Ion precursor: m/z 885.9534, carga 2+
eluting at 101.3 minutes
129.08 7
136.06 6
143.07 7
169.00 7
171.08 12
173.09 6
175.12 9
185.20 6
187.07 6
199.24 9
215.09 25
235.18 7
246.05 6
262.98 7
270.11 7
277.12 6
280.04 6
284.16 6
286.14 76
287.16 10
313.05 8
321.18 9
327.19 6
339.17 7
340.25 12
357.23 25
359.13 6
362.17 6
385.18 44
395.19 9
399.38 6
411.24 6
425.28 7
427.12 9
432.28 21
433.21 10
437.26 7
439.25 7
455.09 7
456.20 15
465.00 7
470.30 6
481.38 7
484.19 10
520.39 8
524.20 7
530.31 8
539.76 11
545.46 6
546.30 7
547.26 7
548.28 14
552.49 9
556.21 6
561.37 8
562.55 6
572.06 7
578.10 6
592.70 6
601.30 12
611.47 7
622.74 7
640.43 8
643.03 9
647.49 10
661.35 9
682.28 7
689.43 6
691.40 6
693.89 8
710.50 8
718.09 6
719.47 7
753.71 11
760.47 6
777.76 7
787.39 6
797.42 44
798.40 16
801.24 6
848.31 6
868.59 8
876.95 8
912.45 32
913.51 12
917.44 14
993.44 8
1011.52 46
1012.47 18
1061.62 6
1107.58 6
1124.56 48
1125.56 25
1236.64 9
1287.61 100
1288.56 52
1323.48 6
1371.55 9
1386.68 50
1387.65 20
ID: VDAVVYLVDSYDKER
Assignment confidence: 0.99
Chemical formula: C79H123N19O27
Precursor mass error: +4.9 ppm
Intensity explained: 60%
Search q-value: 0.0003
From protein: GTP-binding protein SAR1A (LOC101244997, A0A3Q7EQ86)
Location: 88-102
Observed mass: 1769.892 Da
Assignments: 136.06 = imm(Y), 175.12 = y1, 187.07 = a2, 215.09 = b2, 286.14 = b3, 357.23 = a4, 385.18 = b4, 432.28 = y3, 456.20 = a5, 484.19 = b5, 530.31 = y4-NH3, 547.26 = y4, 647.49 = b6, 693.89 = y11 2+, 710.50 = y5, 760.47 = b7, 797.42 = y6, 798.40 = y6 M+1, 876.95 = precursor-H2O 2+, 912.45 = y7, 913.51 = y7 M+1, 993.44 = y8-H2O, 1011.52 = y8, 1012.47 = y8 M+1, 1061.62 = b10, 1107.58 = y9-NH3, 1124.56 = y9, 1125.56 = y9 M+1, 1287.61 = y10, 1288.56 = y10 M+1, 1386.68 = y11, 1387.65 = y11 M+1

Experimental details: Organism: Solanum lycopersicum. Experimental condition: strain: Micro-Tom; material: fruit plastoglobules. Proteolysis: trypsin. Which instrument? Orbitrap Exploris 480. Fragments were measured at unit resolution, so match them within 0.5 m/z.